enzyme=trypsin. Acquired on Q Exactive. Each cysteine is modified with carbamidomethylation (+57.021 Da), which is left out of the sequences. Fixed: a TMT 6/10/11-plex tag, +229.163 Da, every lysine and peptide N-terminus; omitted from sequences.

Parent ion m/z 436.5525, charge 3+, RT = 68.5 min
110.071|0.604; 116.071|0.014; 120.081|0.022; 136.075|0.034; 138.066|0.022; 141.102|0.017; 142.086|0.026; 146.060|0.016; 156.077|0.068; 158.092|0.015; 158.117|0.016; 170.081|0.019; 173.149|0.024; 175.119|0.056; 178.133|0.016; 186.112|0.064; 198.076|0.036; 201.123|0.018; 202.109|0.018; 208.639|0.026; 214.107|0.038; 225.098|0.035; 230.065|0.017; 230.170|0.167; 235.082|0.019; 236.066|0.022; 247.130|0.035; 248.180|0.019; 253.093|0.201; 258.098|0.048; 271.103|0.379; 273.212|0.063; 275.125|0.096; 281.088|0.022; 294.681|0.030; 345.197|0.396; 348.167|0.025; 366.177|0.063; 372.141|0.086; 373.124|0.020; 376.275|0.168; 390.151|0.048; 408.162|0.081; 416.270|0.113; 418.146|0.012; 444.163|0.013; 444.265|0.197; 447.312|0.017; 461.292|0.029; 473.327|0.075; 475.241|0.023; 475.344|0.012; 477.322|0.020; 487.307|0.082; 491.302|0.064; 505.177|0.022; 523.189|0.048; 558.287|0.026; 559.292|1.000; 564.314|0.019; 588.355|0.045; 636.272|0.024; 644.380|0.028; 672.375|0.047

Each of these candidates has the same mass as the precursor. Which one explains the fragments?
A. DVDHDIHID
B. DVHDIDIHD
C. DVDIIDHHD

C, DVDIIDHHD.

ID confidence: secure, 99%
Fragment annotation:
271.103,y2
408.162,y3
523.189,y4
636.272,y5
345.197,b1
444.265,b2
559.292,b3
672.375,b4
253.093,y2-H2O
390.151,y3-H2O
505.177,y4-H2O
366.177,y6-H2O 2+
416.270,a2
644.380,a4
247.130,internal HH-CO
275.125,internal HH
110.071,Imm-H
230.170,cleaved tag